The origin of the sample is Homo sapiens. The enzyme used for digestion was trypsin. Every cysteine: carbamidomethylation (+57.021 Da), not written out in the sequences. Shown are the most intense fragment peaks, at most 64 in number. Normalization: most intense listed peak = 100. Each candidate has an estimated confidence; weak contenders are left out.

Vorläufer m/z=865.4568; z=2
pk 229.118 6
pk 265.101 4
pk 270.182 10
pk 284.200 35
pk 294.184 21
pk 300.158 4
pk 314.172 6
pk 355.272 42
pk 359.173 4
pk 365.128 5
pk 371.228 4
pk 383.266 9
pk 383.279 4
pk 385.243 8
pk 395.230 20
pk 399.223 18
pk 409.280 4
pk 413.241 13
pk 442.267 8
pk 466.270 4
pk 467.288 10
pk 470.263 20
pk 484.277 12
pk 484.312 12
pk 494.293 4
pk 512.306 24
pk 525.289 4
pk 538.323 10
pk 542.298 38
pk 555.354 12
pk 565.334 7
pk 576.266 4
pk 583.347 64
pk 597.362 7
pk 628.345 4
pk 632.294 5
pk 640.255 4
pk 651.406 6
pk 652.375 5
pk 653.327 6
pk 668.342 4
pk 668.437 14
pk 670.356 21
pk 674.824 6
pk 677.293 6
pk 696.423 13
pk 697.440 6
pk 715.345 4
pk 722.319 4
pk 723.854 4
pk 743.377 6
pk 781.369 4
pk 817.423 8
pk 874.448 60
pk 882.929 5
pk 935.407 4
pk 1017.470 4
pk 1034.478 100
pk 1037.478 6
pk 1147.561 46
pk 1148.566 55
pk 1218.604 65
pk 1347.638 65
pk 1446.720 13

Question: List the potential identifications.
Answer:
* IGLVEALCGFQFTFK, probability 99%

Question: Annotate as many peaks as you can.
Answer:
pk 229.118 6 [int VE]
pk 265.101 4 [n/a]
pk 270.182 10 [int GLV]
pk 284.200 35 [b(3)]
pk 294.184 21 [y(2)]
pk 300.158 4 [int VEA]
pk 314.172 6 [int EAL]
pk 355.272 42 [a(4)]
pk 359.173 4 [n/a]
pk 365.128 5 [int CGF]
pk 371.228 4 [n/a]
pk 383.266 9 [b(4)]
pk 383.279 4 [n/a]
pk 385.243 8 [n/a]
pk 395.230 20 [y(3)]
pk 399.223 18 [int GLVE]
pk 409.280 4 [n/a]
pk 413.241 13 [int LVEA]
pk 442.267 8 [n/a]
pk 466.270 4 [n/a]
pk 467.288 10 [n/a]
pk 470.263 20 [n/a]
pk 484.277 12 [n/a]
pk 484.312 12 [a(5)]
pk 494.293 4 [b(5)-18]
pk 512.306 24 [b(5)]
pk 525.289 4 [n/a]
pk 538.323 10 [n/a]
pk 542.298 38 [y(4)]
pk 555.354 12 [a(6)]
pk 565.334 7 [b(6)-18]
pk 576.266 4 [n/a]
pk 583.347 64 [b(6)]
pk 597.362 7 [n/a]
pk 628.345 4 [n/a]
pk 632.294 5 [n/a]
pk 640.255 4 [n/a]
pk 651.406 6 [n/a]
pk 652.375 5 [n/a]
pk 653.327 6 [y(5)-17]
pk 668.342 4 [n/a]
pk 668.437 14 [a(7)]
pk 670.356 21 [y(5)]
pk 674.824 6 [n/a]
pk 677.293 6 [n/a]
pk 696.423 13 [b(7)]
pk 697.440 6 [n/a]
pk 715.345 4 [y(12)-17^2+]
pk 722.319 4 [n/a]
pk 723.854 4 [y(12)^2+]
pk 743.377 6 [n/a]
pk 781.369 4 [n/a]
pk 817.423 8 [y(6)]
pk 874.448 60 [y(7)]
pk 882.929 5 [n/a]
pk 935.407 4 [n/a]
pk 1017.470 4 [y(8)-17]
pk 1034.478 100 [y(8)]
pk 1037.478 6 [n/a]
pk 1147.561 46 [y(9)]
pk 1148.566 55 [y(9) M+1]
pk 1218.604 65 [y(10)]
pk 1347.638 65 [y(11)]
pk 1446.720 13 [y(12)]

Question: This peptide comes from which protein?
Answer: DnaJ homolog subfamily A member 2 (DNAJA2, O60884), residues 273 to 287.

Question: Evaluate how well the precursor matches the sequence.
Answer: We calculate m/z 865.4527, so the error is +4.7 ppm.

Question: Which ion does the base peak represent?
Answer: That's y(8) at m/z 1034.478, in other words the last 8 residues (CGFQFTFK), charge 1+.

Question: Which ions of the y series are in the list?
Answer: y2, y3, y4, y5, y6, y7, y8, y9, y10, y11 and y12.